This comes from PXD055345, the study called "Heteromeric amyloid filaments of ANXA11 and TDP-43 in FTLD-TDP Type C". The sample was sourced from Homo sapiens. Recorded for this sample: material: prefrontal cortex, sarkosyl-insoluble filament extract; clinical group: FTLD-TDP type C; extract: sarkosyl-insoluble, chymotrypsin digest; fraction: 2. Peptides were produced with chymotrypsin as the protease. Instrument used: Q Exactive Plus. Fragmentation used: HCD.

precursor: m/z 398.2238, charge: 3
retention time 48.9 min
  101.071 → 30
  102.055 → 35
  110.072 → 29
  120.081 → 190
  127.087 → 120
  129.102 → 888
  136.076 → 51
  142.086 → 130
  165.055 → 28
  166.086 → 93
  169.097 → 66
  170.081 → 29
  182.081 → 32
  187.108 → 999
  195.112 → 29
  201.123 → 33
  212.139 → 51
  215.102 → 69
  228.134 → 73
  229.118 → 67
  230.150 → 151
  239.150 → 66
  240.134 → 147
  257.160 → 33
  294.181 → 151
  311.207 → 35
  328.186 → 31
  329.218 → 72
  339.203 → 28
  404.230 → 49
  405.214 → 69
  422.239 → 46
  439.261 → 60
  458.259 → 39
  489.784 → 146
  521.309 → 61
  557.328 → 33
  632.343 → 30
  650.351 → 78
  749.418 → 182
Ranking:
1) DVTKVEVQKF | high
Mods: none | Monoisotopic mass: 1191.6499 Da | Precursor error: -0.3 ppm | Intensity explained: 63% | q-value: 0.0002 | Source protein: RNA-binding protein 12B (RBM12B, Q8IXT5) | Protein's organism: Homo sapiens | Measured neutral mass: 1191.650 Da | Order not shown by the fragments: D1-V2
Explained peaks:
  101.071 → 30 (imm(Q))
  102.055 → 35 (imm(E))
  110.072 → 29 (none)
  120.081 → 190 (imm(F))
  127.087 → 120 (none)
  129.102 → 888 (none)
  136.076 → 51 (none)
  142.086 → 130 (none)
  165.055 → 28 (none)
  166.086 → 93 (y1)
  169.097 → 66 (none)
  170.081 → 29 (none)
  182.081 → 32 (none)
  187.108 → 999 (a2)
  195.112 → 29 (none)
  201.123 → 33 (int. VT)
  212.139 → 51 (int. TK-H2O)
  215.102 → 69 (b2)
  228.134 → 73 (int. VQ)
  229.118 → 67 (int. VE)
  230.150 → 151 (int. TK)
  239.150 → 66 (none)
  240.134 → 147 (none)
  257.160 → 33 (int. QK)
  294.181 → 151 (y2)
  311.207 → 35 (int. VTK-H2O)
  328.186 → 31 (int. VEV)
  329.218 → 72 (int. VTK)
  339.203 → 28 (none)
  404.230 → 49 (y3-H2O)
  405.214 → 69 (y3-NH3)
  422.239 → 46 (y3)
  439.261 → 60 (y7 2+)
  458.259 → 39 (int. TKVE)
  489.784 → 146 (y8 2+)
  521.309 → 61 (y4)
  557.328 → 33 (none)
  632.343 → 30 (y5-H2O)
  650.351 → 78 (y5)
  749.418 → 182 (y6)